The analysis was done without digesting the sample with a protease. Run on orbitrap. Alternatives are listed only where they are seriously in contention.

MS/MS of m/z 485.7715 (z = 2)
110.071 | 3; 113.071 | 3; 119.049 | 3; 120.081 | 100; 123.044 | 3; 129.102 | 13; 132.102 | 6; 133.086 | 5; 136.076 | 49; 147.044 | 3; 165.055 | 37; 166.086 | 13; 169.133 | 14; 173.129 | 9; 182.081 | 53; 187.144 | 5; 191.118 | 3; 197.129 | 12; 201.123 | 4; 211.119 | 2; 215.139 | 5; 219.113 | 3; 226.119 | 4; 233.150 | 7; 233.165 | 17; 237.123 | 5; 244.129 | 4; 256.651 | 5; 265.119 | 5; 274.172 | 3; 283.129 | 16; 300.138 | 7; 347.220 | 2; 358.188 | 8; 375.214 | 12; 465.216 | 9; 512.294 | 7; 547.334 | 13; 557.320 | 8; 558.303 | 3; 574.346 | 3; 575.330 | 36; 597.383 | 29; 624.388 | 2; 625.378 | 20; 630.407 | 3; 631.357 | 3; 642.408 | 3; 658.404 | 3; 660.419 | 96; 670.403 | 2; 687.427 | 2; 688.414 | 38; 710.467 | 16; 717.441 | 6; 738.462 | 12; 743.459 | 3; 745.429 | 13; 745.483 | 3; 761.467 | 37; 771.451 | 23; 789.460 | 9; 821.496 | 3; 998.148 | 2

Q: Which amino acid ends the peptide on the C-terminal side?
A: Tyrosine [Y].

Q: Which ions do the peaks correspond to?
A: y(1) (182.081) | y(2) (283.129) | b(2) (219.113) | b(3) (375.214) | b(5) (575.330) | b(6) (688.414) | b(7) (789.460) | y(2)-H2O (265.119) | b(3)-NH3 (358.188) | b(5)-H2O (557.320) | b(5)-NH3 (558.303) | b(6)-H2O (670.403) | b(7)-H2O (771.451) | a(2) (191.118) | a(3) (347.220) | a(5) (547.334) | a(6) (660.419) | a(7) (761.467) | LS-CO internal (173.129) | LT-CO internal (187.144) | LT-H2O internal (197.129) | LS internal (201.123) | LT internal (215.139) | immonium F (120.081) | immonium Y (136.076)

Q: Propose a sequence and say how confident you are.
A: FARLSLTY
How sure: 99%

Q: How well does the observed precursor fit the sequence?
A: The expected m/z is 485.7715, making the error +0.1 ppm.

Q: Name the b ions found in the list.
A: b2, b3, b5, b6 and b7.

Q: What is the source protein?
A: V-type proton ATPase subunit S1 (ATP6AP1, Q15904), residues 306 to 313.